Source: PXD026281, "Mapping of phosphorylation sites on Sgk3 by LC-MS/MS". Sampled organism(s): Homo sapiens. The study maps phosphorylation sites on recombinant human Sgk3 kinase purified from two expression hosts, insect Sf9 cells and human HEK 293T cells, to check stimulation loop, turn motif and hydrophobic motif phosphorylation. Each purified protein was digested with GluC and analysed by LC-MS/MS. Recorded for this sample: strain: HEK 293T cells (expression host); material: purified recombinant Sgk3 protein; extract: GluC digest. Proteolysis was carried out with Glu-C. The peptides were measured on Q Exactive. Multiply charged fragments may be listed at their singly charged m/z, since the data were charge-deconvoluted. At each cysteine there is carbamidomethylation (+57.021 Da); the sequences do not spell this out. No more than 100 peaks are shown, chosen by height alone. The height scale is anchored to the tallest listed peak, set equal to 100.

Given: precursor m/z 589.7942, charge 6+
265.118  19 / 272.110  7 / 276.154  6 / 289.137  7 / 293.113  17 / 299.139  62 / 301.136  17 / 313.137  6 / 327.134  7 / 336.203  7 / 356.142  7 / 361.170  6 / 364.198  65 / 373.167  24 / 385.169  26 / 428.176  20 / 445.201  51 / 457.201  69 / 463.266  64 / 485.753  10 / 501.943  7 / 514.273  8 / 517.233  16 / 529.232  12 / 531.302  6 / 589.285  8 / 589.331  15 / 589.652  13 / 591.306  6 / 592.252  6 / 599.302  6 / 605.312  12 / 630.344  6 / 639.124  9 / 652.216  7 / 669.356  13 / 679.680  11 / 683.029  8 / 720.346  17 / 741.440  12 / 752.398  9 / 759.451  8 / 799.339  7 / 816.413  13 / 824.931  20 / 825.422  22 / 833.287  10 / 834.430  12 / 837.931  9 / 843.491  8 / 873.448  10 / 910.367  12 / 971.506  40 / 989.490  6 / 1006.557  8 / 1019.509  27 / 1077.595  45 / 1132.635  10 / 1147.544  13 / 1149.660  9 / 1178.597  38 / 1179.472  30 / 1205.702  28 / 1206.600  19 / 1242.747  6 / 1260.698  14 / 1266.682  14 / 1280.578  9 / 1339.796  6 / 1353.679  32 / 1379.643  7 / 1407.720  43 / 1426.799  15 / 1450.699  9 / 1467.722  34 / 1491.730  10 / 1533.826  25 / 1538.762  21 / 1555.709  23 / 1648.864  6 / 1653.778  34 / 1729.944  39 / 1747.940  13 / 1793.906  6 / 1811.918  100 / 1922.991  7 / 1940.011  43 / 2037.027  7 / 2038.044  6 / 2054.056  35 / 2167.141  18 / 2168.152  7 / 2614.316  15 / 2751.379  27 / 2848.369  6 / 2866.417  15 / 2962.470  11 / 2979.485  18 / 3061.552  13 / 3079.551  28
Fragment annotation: 276.154 [y5-NH3^2], 299.139 [a2], 327.134 [b2], 816.413 [y14-NH3^2], 824.931 [y14^2], 843.491 [y7], 1006.557 [y8], 1077.595 [y9], 1533.826 [y13], 1648.864 [y14], 1793.906 [y15-H2O], 1811.918 [y15], 1922.991 [y16-NH3], 1940.011 [y16], 2037.027 [y17-NH3], 2038.044 [y17-NH3 isotope], 2054.056 [y17], 2167.141 [y18], 2168.152 [y18 isotope], 2614.316 [y22], 2751.379 [y23], 2866.417 [y24], 2962.470 [y25-NH3], 2979.485 [y25], 3061.552 [y26-NH3]
ID: YYEVLDHCSSILNKYDDNVKAYFKRGKAH - very high
PTMs: only the fixed ones | Formula: C159H237N43O47S | Theoretical neutral mass: 3532.7198 Da | Error: +0.5 ppm | Bonds covered: 14 of 28 | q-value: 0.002 | From protein: AH receptor-interacting protein (AIP, O00170) | Residues: 247-275 | Protein's organism: Homo sapiens | Neutral mass: 3532.722 Da